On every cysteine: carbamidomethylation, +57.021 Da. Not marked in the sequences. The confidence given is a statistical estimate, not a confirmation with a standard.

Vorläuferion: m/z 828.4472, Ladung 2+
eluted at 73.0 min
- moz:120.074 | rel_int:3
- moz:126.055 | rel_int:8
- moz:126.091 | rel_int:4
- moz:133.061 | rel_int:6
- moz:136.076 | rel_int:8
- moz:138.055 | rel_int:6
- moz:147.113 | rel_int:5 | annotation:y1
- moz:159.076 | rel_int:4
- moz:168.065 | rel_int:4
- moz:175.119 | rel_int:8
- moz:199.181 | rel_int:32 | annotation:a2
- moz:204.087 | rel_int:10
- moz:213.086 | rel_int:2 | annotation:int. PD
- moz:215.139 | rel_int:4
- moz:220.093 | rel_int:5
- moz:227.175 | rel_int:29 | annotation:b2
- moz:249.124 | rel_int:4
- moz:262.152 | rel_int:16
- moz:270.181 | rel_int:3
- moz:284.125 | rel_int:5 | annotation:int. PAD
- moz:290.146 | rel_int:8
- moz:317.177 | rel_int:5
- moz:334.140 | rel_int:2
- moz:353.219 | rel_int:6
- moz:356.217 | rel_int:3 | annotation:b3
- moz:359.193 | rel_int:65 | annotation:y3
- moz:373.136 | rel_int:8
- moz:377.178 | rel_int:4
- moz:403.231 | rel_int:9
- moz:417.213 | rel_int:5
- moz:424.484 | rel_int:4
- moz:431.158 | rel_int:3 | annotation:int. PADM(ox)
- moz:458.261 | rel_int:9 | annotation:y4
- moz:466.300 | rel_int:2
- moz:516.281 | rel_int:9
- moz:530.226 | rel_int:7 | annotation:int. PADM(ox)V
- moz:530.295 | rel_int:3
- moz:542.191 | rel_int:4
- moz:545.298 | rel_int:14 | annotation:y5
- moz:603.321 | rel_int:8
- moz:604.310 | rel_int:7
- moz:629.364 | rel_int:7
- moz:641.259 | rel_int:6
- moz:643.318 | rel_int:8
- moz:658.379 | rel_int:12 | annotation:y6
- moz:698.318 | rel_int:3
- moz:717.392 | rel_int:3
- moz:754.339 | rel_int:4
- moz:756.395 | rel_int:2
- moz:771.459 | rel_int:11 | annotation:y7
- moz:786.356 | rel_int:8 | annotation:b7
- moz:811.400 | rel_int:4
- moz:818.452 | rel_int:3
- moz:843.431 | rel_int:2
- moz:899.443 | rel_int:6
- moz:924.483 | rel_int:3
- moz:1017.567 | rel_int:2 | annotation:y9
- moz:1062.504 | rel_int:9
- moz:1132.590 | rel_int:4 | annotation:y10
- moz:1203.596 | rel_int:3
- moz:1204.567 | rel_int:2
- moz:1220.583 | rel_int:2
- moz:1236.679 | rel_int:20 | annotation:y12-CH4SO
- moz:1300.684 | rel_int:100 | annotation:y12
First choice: LLEPADM(ox)VLLSVPDK [99%]
Modified residues: oxidation on M7
Chemical formula: C74H126N16O24S
Precursor error: -3.2 ppm
Cleavages seen: 11 of 14
Precursor neutral mass: 1654.880 Da
Order not fixed by the main ion series: P4-A5, P13-D14

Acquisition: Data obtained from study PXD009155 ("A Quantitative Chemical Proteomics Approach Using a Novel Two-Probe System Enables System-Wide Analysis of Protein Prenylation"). Species listed for the study: Homo sapiens and Mus musculus. Protease used: trypsin. Instrument | Q Exactive.